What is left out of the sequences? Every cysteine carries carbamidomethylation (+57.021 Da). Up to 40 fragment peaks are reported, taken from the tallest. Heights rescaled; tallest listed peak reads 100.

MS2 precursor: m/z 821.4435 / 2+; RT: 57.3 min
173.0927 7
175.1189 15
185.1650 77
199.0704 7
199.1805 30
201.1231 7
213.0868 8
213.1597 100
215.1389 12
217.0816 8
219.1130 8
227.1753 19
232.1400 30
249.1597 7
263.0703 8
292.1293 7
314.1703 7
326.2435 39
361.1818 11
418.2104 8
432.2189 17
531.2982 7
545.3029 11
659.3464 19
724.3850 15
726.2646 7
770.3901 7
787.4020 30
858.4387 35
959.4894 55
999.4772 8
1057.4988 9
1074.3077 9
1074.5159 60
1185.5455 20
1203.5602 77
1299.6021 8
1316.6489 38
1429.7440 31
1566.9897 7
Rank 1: VILLEDTAQNLAEGR (confident)
Modified residues: none
Calculated monoisotopic mass: 1640.8733 Da
Precursor mass error: -0.5 ppm
Protein match: RBR-type E3 ubiquitin transferase (MMYC01_201338, A0A175WFH5)
Protein positions: 495-509
Species: Madurella mycetomatis
Order not shown by the fragments: V1-I2
Assignments:
mz,ion
175.1189,y1 +R
232.1400,y2 +G
361.1818,y3 +E
432.2189,y4 +A
545.3029,y5 +L
659.3464,y6 +N
787.4020,y7 +Q
858.4387,y8 +A
959.4894,y9 +T
1074.5159,y10 +D
1203.5602,y11 +E
1316.6489,y12 +L
213.1597,b2 +VI
326.2435,b3 +L
1057.4988,y10-NH3
1185.5455,y11-H2O
185.1650,a2
173.0927,int TA
199.0704,int DT-H2O
199.1805,int IL-CO
217.0816,int DT
227.1753,int IL
314.1703,int LAE

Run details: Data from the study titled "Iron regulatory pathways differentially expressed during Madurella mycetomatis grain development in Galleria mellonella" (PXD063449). The sample was obtained from Madurella mycetomatis. Sample conditions: strain: MM55; material: mycelia; treatment: iron limitation; time: 7 days; medium: iron-deplete yeast nitrogen base with glucose and glutamine, pH 6.5; extract: SDS lysate, FASP tryptic digest. Digestion enzyme: trypsin. Acquired on Q Exactive with HCD.